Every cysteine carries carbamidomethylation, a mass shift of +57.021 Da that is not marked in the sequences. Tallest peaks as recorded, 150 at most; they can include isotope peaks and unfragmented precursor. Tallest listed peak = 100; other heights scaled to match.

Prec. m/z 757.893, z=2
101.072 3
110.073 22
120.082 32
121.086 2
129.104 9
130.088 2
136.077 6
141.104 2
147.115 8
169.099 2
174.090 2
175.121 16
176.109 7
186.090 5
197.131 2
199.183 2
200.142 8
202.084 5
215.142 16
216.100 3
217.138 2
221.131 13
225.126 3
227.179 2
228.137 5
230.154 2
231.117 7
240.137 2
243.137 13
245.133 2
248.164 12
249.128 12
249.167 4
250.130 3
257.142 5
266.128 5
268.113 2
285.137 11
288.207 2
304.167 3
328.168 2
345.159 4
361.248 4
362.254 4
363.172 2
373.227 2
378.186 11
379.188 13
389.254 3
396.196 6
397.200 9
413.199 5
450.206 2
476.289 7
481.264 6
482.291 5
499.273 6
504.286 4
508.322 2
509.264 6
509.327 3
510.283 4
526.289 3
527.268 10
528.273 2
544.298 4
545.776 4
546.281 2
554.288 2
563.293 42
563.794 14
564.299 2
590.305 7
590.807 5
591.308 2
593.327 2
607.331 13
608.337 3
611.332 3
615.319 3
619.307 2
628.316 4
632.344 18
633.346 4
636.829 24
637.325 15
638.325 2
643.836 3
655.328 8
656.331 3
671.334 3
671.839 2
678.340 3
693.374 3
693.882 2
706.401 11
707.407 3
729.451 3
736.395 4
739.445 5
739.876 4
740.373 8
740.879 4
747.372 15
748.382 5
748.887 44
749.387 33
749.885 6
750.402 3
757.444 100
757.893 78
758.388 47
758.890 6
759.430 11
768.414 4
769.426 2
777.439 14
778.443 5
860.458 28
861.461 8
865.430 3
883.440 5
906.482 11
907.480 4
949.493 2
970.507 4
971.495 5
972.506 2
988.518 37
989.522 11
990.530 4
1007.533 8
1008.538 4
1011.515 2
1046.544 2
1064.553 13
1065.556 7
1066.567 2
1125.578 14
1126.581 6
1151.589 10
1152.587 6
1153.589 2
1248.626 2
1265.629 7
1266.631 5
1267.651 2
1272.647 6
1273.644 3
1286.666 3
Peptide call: EIFHQLDQSLER 99%
Molecular formula: C66H103N19O22
Backbone bonds with an ion: 10 of 11
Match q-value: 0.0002
Source protein: Aldo/keto reductase (RAK27_17300, A0AAW9K0N8)
Location: 106-117
Species: Carnobacterium maltaromaticum
Measured neutral mass: 1513.771 Da
Interpreted peaks: 101.072 Imm-Q | 110.073 Imm-H | 120.082 Imm-F | 121.086 Imm-F isotope | 175.121 y1 | 215.142 a2 | 216.100 int QS | 225.126 b2-H2O | 243.137 b2 | 257.142 int FH-CO | 266.128 int HQ | 285.137 int FH | 304.167 y2 | 413.199 int FHQ | 499.273 a4 | 504.286 y4 | 527.268 b4 | 528.273 b4 isotope | 554.288 y9-H2O^2 | 563.293 y9^2 | 563.794 y9^2 isotope | 564.299 y9^2 2nd isotope | 615.319 y5-NH3 | 628.316 y10-NH3^2 | 632.344 y5 | 633.346 y5 isotope | 636.829 y10^2 | 637.325 y10^2 isotope | 655.328 b5 | 656.331 b5 isotope | 693.374 y11^2 | 693.882 y11^2 isotope | 747.372 y6 | 748.382 y6 isotope | 748.887 precursor-H2O^2 | 749.387 precursor-H2O^2 isotope | 749.885 precursor-H2O^2 2nd isotope | 750.402 b6-H2O | 757.893 precursor^2 | 768.414 b6 | 860.458 y7 | 861.461 y7 isotope | 865.430 b7-H2O | 883.440 b7 | 970.507 y8-H2O | 971.495 y8-NH3 | 972.506 y8-NH3 isotope | 988.518 y8 | 989.522 y8 isotope | 990.530 y8 2nd isotope | 1125.578 y9 | 1126.581 y9 isotope | 1272.647 y10 | 1273.644 y10 isotope
Likely also present: FTNSGTEAVMSTIR, charge 2, m/z 757.38; its peaks: 249.128 b2 | 288.207 y2 | 363.172 b3 | 389.254 y3 | 450.206 b4 | 476.289 y4 | 607.331 y5 | 706.401 y6 | 777.439 y7 | 906.482 y8 | 1007.533 y9 | 1064.553 y10 | 1151.589 y11 | 1265.629 y12

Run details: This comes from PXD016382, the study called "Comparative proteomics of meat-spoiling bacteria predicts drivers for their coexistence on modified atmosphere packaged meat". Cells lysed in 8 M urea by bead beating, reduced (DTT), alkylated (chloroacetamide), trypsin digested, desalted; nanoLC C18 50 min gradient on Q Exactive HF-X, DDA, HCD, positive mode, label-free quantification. The digest was prepared with trypsin. Instrument and fragmentation method: Q Exactive HF-X, HCD.